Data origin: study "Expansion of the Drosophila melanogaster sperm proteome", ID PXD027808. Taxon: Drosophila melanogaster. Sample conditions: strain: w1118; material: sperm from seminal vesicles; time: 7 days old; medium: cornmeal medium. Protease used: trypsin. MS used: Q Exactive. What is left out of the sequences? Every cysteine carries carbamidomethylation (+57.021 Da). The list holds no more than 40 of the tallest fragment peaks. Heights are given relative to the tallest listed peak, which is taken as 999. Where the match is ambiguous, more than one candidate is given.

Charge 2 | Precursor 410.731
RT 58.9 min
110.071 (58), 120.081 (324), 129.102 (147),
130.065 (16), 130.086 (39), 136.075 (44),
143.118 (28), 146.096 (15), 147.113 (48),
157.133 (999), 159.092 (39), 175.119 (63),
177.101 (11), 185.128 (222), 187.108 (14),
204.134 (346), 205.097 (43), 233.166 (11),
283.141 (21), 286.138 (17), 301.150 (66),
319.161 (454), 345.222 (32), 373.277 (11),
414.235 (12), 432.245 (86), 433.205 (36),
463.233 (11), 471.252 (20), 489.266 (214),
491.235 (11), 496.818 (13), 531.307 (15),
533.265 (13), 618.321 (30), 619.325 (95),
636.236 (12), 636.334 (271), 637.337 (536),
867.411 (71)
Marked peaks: 147.113 y1 +K; 204.134 y2 +G; 319.161 y3 +N(deam); 432.245 y4 +I; 489.266 y5 +G; 636.334 y6 +F; 185.128 b2 +AI; 129.102 y1-H2O; 130.086 y1-NH3; 187.108 y2-NH3; 301.150 y3-H2O; 414.235 y4-H2O; 157.133 a2; 177.101 int FG-CO; 205.097 int FG; 286.138 int GIN(deam); 433.205 int FGIN(deam); 120.081 imm. F
Call: AIFGIN(deam)GK, probability 0.99
PTMs: deamidation on N6 | Monoisotopic mass: 819.4491 Da | Intensity explained: 74% | Backbone bonds with an ion: 6 of 7 | Neutral mass: 819.447 Da